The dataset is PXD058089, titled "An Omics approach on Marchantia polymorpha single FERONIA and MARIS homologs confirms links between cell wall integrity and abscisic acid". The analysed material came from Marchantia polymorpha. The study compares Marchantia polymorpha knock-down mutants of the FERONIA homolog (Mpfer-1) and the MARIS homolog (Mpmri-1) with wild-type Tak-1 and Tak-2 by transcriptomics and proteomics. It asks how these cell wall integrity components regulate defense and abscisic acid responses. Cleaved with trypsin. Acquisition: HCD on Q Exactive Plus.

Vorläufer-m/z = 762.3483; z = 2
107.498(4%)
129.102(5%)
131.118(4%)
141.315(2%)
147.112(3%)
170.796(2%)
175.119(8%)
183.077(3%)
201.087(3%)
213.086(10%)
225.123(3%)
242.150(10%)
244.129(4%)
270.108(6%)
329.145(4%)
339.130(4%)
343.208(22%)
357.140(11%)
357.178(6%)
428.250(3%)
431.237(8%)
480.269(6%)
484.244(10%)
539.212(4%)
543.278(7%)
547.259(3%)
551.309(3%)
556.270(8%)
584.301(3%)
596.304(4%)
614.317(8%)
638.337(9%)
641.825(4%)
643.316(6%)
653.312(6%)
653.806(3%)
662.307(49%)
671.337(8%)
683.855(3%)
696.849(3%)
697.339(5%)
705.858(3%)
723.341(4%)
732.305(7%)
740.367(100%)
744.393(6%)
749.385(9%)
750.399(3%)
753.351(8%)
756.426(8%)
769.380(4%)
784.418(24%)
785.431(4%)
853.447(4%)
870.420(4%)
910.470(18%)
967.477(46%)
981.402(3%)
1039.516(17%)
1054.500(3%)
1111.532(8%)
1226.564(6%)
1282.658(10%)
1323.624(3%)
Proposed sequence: EAPDGSPTMSAHPAR - 0.99
Mods: none; Precursor mass error: -0.9 ppm; Bonds covered: 12 of 14; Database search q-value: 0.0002; Protein's organism: Marchantia polymorpha; Measured neutral mass: 1522.682 Da; Order not shown by the fragments: E1-A2, P13-A14
Peak labels: 175.119 y1 | 343.208 y3 | 480.269 y4 | 551.309 y5 | 638.337 y6 | 769.380 y7 | 870.420 y8 | 967.477 y9 | 484.244 y9^2 | 1054.500 y10 | 1111.532 y11 | 556.270 y11^2 | 1226.564 y12 | 1323.624 y13 | 662.307 y13^2 | 201.087 b2 | 547.259 y11-H2O^2 | 653.312 y13-H2O^2 | 653.806 y13-NH3^2 | 183.077 b2-H2O | 539.212 b6-H2O | 753.351 p-H2O^2 | 270.108 internal-PDG | 357.140 internal-PDGS